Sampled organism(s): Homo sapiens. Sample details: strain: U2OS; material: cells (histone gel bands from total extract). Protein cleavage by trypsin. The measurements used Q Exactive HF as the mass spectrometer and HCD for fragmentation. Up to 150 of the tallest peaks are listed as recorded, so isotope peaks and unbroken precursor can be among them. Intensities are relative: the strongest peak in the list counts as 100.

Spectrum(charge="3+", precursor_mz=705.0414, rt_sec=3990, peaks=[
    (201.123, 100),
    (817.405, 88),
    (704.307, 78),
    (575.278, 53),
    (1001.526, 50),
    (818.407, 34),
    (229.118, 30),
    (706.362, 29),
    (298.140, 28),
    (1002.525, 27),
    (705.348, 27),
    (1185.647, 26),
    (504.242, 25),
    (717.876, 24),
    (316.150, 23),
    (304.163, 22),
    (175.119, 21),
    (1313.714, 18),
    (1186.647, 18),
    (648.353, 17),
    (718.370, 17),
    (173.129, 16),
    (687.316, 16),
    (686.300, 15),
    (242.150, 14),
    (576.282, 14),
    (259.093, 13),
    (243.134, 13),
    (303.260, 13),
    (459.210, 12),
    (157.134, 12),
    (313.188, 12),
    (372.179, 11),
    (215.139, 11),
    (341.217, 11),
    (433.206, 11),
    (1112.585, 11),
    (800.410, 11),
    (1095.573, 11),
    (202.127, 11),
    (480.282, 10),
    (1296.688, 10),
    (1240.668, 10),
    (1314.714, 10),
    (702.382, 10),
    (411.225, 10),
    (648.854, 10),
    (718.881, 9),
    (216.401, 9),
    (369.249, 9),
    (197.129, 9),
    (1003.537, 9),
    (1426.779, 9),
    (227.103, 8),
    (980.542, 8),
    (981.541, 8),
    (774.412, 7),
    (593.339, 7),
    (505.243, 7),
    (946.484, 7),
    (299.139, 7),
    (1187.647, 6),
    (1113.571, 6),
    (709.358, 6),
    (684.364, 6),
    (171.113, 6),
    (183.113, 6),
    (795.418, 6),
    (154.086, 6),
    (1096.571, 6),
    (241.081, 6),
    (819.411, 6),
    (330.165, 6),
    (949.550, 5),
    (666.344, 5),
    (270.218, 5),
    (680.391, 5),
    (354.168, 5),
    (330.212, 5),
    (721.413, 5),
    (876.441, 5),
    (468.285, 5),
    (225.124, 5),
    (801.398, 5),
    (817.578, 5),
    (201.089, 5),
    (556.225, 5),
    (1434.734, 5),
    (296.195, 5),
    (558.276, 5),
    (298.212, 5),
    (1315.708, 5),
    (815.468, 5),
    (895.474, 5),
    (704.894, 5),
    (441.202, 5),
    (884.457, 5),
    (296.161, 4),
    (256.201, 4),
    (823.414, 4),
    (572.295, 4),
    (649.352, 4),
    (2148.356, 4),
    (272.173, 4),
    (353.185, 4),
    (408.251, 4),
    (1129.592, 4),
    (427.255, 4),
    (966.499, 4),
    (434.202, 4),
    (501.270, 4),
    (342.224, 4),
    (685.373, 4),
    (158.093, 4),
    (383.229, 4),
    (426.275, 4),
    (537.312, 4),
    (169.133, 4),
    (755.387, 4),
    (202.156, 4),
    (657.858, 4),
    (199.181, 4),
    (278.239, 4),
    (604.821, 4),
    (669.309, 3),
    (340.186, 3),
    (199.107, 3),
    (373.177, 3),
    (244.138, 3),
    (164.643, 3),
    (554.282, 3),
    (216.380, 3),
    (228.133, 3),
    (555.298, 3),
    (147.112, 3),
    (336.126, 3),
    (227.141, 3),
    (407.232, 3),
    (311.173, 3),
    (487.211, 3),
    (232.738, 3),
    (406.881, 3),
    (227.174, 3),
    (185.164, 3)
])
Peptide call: DLSLEEIQK(+56.03)K(+56.03)LEAAEER
Probability correct: 0.90
Runners-up: none close
PTMs: propionylation on K9 and propionylation on K10
Molecular formula: C91H153N23O34
Matched intensity: 58%
Backbone bonds with an ion: 13 of 16
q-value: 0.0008
Order not shown by the fragments: D1-L2, L4-E5, L11-E12
Ion assignments: 158.09 [y1-NH3] | 175.12 [y1] | 201.09 [internal EA] | 201.12 [a2] | 202.13 [a2 M+1] | 215.14 [internal LE-CO] | 225.12 [internal LE-H2O] | 229.12 [b2] | 241.08 [internal EE-H2O] | 242.15 [internal IQ] | 243.13 [internal LE] | 244.14 [internal LE M+1] | 259.09 [internal EE] | 270.22 [internal K(+56.03)L-CO] | 298.14 [b3-H2O] | 298.21 [internal K(+56.03)L] | 304.16 [y2] | 313.19 [internal QK(+56.03)] | 316.15 [b3] | 330.17 [internal SLE] | 354.17 [internal LEE-H2O] | 369.25 [internal K(+56.03)K(+56.03)] | 372.18 [internal LEE] | 411.23 [b4-H2O] | 427.26 [internal K(+56.03)LE] | 433.21 [y3] | 459.21 [internal SLEE] | 487.21 [y4-NH3] | 501.27 [y8^2] | 504.24 [y4] | 505.24 [y4 M+1] | 558.28 [b5] | 575.28 [y5] | 576.28 [y5 M+1] | 648.35 [y10-H2O^2] | 648.85 [y10-H2O^2 M+1] | 649.35 [y10-H2O^2 M+2] | 669.31 [b6-H2O] | 687.32 [b6] | 800.41 [b7] | 817.41 [y7] | 818.41 [y7 M+1] | 819.41 [y7 M+2] | 1001.53 [y8] | 1002.53 [y8 M+1] | 1003.54 [y8 M+2] | 1112.59 [b9] | 1185.65 [y9] | 1186.65 [y9 M+1] | 1187.65 [y9 M+2] | 1313.71 [y10] | 1314.71 [y10 M+1] | 1315.71 [y10 M+2] | 1426.78 [y11]